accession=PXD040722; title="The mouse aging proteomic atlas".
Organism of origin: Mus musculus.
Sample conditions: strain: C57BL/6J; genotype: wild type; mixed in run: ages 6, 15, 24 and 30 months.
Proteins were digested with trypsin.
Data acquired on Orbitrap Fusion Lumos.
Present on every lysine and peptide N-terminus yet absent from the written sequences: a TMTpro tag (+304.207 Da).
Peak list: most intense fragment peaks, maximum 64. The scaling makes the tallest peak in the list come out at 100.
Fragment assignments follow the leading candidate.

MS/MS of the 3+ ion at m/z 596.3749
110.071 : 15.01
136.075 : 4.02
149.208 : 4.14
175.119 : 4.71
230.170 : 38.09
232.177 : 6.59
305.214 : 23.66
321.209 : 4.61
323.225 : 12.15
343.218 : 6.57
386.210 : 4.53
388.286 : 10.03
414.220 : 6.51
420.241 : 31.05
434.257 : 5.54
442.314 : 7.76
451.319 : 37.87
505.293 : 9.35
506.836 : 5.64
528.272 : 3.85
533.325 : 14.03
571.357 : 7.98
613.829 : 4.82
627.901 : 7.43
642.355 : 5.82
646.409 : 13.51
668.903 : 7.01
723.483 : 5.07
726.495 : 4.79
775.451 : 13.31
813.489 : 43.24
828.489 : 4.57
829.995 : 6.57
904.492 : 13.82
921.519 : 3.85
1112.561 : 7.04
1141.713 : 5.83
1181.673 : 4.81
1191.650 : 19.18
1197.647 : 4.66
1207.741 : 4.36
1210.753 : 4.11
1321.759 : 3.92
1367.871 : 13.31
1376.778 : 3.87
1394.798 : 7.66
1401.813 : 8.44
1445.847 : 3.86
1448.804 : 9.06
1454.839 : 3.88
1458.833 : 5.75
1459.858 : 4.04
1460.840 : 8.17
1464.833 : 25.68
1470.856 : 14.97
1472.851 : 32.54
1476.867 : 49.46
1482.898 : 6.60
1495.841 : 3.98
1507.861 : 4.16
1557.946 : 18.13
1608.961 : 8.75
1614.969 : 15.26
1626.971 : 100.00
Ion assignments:
m/z 451.319: y1+ +K
m/z 442.314: y2++ +K
m/z 506.836: y3++ +E
m/z 1141.713: y4+ +E
m/z 571.357: y4++
m/z 627.901: y5++ +L
m/z 1367.871: y6+ +L
m/z 420.241: b1+ +D
m/z 533.325: b2+ +L
m/z 646.409: b3+ +L
m/z 775.451: b4+ +E
m/z 904.492: b5+ +E
m/z 668.903: b6++ +K
m/z 305.214: intact tag
Ranking:
* DLLEEKK - secure
Mods: only the fixed ones
Theoretical neutral mass: 1786.1022 Da
Precursor error: +0.4 ppm
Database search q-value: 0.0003
Observed mass: 1786.103 Da